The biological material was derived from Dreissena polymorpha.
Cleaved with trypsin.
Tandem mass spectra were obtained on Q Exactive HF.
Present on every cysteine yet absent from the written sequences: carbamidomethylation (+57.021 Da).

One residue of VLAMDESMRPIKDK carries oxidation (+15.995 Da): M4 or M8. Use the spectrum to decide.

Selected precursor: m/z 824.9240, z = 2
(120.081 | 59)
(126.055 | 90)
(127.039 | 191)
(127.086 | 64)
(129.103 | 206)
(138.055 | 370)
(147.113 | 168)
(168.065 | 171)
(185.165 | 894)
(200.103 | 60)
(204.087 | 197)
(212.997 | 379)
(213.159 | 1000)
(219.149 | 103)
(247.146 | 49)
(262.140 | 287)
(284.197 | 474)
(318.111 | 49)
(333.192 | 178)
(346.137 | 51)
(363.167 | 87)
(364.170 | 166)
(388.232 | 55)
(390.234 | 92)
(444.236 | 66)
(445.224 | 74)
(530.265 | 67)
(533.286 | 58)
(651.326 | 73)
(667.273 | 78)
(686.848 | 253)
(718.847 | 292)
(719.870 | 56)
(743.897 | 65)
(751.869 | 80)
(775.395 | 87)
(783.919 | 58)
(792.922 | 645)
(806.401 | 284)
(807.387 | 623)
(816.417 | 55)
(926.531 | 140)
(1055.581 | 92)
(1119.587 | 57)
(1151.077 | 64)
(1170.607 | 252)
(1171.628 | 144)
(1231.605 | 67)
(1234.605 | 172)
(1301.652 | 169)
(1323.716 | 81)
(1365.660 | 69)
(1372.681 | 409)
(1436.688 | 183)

The site of modification is M8; the peptide is VLAMDESM[+15.9949]RPIKDK. Compatible with b5 at 530.265, y9 at 1119.587 and y10 at 1234.605: M8. Not compatible: M4.

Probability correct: 0.99
Annotated peaks:
147.113	y1
262.140	y2
390.234	y3
1119.587	y9
1234.605	y10
1365.660	y11
1436.688	y12
718.847	y12++
775.395	y13++
213.159	b2
284.197	b3
530.265	b5
751.869	b13++
129.103	y1-H2O
1055.581	y9-CH4SO
1170.607	y10-CH4SO
1301.652	y11-CH4SO
1372.681	y12-CH4SO
686.848	y12-CH4SO++
1323.716	b12-CH4SO
185.165	a2
792.922	p-CH4SO++
816.417	p-NH3++
318.111	internal AMD